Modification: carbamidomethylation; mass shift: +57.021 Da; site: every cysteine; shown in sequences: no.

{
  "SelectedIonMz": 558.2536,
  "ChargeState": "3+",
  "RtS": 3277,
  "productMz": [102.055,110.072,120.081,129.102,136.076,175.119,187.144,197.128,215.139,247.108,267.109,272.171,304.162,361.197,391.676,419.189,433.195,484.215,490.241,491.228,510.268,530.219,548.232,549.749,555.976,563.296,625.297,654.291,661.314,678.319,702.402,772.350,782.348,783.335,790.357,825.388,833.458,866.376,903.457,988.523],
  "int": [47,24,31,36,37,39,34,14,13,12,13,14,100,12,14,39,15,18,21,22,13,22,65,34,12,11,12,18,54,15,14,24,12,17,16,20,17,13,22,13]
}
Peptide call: QLHEYET(-18.01)ELEDER
Certainty: 55%
Lower-ranked matches: QLHEYE(-18.01)TELEDER - 30%; another sequence or form - 15%
Too few site-determining ions to place the modification firmly.
Protein match: Myosin-11 (Myh11, O08638)
Location: 1597-1609
Observed mass: 1671.739 Da
Assignments (best match):
m/z 304.162: y2
m/z 548.232: y4
m/z 661.314: y5
m/z 102.055: E immonium
m/z 175.119: y1
m/z 419.189: y3
m/z 136.076: Y immonium
m/z 772.350: y6-H2O
m/z 110.072: H immonium
m/z 530.219: y4-H2O
m/z 491.228: b4-NH3
m/z 490.241: b4-H2O
m/z 654.291: b5-NH3
m/z 783.335: b6-NH3
m/z 790.357: y6
m/z 433.195: b7-H2O^2
m/z 391.676: b6-H2O^2
m/z 866.376: b7-NH3
m/z 267.109: internal HE
m/z 361.197: b3-H2O
m/z 782.348: b6-H2O

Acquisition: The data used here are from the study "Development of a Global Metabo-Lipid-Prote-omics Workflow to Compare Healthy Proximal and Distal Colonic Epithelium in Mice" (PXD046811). The sample derives from Mus musculus. Proteolysis was carried out with trypsin. The instrument was Q Exactive HF-X, and the fragmentation method was HCD.